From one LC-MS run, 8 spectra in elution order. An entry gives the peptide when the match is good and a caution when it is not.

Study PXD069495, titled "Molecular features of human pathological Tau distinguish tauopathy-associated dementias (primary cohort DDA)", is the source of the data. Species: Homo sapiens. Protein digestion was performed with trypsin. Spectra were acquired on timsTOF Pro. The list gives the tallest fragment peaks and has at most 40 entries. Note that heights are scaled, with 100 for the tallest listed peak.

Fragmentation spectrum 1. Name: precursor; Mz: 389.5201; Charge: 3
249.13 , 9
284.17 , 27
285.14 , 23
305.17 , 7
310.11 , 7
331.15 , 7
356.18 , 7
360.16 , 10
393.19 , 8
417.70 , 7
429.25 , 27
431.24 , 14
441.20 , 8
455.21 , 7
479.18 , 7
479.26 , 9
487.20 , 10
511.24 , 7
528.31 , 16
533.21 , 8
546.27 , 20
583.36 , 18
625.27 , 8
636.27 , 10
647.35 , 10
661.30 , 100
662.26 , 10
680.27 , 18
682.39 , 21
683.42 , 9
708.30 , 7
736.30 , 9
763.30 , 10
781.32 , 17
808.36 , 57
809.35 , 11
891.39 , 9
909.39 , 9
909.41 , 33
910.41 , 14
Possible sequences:
  ASVTFDDFHK, high
Formula: C53H75N13O17; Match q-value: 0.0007
Ions assigned: 661.30 (y5), 808.36 (y6), 909.41 (y7), 284.17 (y2), 546.27 (y4), 431.24 (y3), 891.39 (y7-H2O), 455.21 (y7(2+)), 331.15 (y5(2+))

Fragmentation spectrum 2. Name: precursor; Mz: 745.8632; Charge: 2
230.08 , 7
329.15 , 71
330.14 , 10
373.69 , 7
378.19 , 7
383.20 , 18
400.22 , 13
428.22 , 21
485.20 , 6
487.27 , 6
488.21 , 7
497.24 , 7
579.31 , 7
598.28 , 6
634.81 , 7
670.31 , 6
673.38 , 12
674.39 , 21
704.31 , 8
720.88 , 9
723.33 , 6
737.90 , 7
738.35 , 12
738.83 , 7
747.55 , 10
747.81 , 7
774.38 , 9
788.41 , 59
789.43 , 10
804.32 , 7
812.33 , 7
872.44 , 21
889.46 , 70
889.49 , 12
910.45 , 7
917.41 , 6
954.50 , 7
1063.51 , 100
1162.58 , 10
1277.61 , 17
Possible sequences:
  VNDVC[Propionamide]TN[Deamidated]GQDLIK, fairly high
Formula: C61H103N17O24S; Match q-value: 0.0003
Ions assigned: 1063.51 (y9), 329.15 (b3), 889.46 (y8), 788.41 (y7), 428.22 (b4), 872.44 (y8-NH3), 1277.61 (y11), 400.22 (a4), 673.38 (y6), 1162.58 (y10), 230.08 (ND internal)

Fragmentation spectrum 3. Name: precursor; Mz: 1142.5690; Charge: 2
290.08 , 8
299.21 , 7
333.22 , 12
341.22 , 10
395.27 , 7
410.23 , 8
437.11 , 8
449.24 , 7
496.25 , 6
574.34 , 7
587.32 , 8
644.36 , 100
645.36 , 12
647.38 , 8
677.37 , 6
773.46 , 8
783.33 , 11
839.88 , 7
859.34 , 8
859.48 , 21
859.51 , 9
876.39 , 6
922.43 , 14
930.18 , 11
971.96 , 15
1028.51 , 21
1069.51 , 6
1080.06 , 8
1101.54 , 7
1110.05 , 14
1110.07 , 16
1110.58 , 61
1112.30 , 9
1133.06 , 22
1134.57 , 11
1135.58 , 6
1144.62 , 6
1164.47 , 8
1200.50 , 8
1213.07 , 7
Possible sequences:
  GAVLVC[Propionamide]DM[Oxidation]SSNFLSKPVDVSK at M+1, medium
Ions assigned: 644.36 (y6), 1110.58 (precursor-CH4SO(2+) M+1), 1133.06 (precursor-H2O(2+)), 1028.51 (y18(2+)), 859.48 (y8), 1110.07 (precursor-CH4SO(2+)), 971.96 (y17(2+)), 922.43 (y16(2+)), 333.22 (y3), 341.22 (b4), 437.11 (C[Propionamide]DM[Oxidation] internal), 290.08 (C[Propionamide]D internal), 1069.51 (y19-NH3(2+)), 876.39 (b8)

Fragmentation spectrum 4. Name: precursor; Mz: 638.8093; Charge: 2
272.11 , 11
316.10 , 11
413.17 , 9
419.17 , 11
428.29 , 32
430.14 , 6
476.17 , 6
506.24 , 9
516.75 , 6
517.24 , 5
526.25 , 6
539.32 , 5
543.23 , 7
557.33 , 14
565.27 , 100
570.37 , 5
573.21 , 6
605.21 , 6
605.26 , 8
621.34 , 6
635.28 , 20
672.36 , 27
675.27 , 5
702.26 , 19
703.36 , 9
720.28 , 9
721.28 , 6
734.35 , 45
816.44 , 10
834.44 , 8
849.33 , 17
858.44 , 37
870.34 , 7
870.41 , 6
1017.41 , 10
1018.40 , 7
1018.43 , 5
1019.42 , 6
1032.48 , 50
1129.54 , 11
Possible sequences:
  FPC[Propionamide]WDEPAIK, high
Formula: C60H85N13O16S; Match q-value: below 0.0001
Ions assigned: 565.27 (y9(2+)), 1032.48 (y8), 858.44 (y7), 428.29 (y4), 672.36 (y6), 702.26 (b5-H2O), 849.33 (b6), 557.33 (y5), 1129.54 (y9), 419.17 (b3), 1017.41 (b8), 720.28 (b5), 413.17 (DEPA internal), 605.26 (b4), 516.75 (y8(2+)), 605.21 (C[Propionamide]WDE internal), 573.21 (PC[Propionamide]WD internal), 539.32 (y5-H2O)

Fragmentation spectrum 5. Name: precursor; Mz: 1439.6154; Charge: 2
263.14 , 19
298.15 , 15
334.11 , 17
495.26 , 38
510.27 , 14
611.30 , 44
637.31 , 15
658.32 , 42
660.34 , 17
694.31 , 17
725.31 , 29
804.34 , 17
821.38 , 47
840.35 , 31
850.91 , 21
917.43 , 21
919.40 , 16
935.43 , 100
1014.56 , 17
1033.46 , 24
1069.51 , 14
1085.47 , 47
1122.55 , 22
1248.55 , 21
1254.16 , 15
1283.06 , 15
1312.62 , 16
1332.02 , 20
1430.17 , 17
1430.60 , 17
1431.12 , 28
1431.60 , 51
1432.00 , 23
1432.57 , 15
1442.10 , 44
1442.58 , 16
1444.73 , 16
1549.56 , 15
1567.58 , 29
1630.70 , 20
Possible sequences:
  TSQQNVYNPSEGSTWN[Deamidated]PFDDDNFSK, very low
  TSQQNVYNPSEGSTWNPFDDDNFSK at M+1, very low
Deamidation and a 13C precursor both add about 1 Da.
Ions assigned (best match): 935.43 (b8), 821.38 (b7), 658.32 (b6), 495.26 (y4), 840.35 (y7), 725.31 (y6), 1248.55 (b11), 1430.60 (precursor-H2O(2+))

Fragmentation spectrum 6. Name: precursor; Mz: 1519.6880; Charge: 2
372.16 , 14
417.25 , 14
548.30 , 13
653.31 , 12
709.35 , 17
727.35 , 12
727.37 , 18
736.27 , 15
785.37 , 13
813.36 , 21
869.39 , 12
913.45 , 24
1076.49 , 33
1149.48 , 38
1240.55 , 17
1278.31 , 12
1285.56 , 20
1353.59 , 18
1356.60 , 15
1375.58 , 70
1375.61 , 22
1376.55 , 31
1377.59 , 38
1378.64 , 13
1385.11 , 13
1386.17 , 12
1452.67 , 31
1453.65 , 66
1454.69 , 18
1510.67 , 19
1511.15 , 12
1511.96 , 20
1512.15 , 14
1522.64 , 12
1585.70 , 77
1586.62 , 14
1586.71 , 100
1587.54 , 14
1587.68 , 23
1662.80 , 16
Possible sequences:
  LLNQEEGEYYNVPIPEGDEEGNMELR at M+1, low
  LLNQEEGEYYN[Deamidated]VPIPEGDEEGNMELR, very low
Ions assigned (best match): 1586.71 (y14 M+1), 1585.70 (y14), 1375.58 (y12), 1453.65 (y25-H2O(2+)), 1149.48 (y10), 1076.49 (b9), 1452.67 (b12), 1510.67 (precursor-NH3(2+)), 727.37 (b6), 1353.59 (b11), 709.35 (b6-H2O), 1662.80 (b14), 417.25 (y3)

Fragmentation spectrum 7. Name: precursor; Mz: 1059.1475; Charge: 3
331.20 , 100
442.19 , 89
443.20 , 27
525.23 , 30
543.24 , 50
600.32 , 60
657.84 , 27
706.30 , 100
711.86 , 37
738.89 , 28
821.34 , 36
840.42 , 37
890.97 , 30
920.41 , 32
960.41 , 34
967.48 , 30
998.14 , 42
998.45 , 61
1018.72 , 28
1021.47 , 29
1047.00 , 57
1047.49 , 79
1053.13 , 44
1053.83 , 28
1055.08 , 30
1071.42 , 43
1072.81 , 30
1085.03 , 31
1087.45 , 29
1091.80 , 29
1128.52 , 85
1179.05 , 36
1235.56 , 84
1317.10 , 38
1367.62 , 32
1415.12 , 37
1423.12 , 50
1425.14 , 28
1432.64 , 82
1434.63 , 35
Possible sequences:
  SPQETYDVYC[Trioxidation]YVDHLDGDVFHLTVPSK, very low
Ions assigned: 331.20 (y3), 706.30 (b6), 442.19 (b4), 1128.52 (y19(2+)), 1235.56 (y21(2+)), 600.32 (y11(2+)), 1047.00 (y18(2+)), 1423.12 (b24(2+)), 543.24 (b5), 1053.13 (precursor-H2O(3+)), 1317.10 (y22(2+)), 840.42 (y15(2+)), 821.34 (b7), 920.41 (b8), 1367.62 (y23(2+)), 525.23 (b5-H2O), 657.84 (y12(2+))

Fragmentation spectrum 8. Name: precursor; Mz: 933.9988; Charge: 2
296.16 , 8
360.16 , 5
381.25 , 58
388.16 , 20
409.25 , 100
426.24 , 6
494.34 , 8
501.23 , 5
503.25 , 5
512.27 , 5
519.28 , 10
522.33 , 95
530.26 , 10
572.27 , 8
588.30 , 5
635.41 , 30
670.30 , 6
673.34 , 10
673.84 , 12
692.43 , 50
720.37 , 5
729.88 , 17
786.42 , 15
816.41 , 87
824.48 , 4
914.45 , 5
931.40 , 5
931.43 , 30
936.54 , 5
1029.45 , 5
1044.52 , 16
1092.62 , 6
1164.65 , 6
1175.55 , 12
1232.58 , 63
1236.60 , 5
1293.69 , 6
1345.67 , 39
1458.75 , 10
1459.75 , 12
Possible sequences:
  E[Dehydrated]LAILLGMLDPAEKDEK, fairly high
Formula: C83H139N19O27S; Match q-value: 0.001
Ions assigned: 409.25 (b4), 522.33 (b5), 816.41 (y7), 1232.58 (y11), 381.25 (a4), 692.43 (b7), 1345.67 (y12), 635.41 (b6), 931.43 (y8), 729.88 (y13(2+)), 1044.52 (y9), 786.42 (y14(2+)), 673.84 (y12(2+) M+1), 1175.55 (y10), 1459.75 (y13 M+1), 1458.75 (y13), 519.28 (y4), 673.34 (y12(2+)), 296.16 (b3), 426.24 (PAEK internal), 360.16 (MLD internal)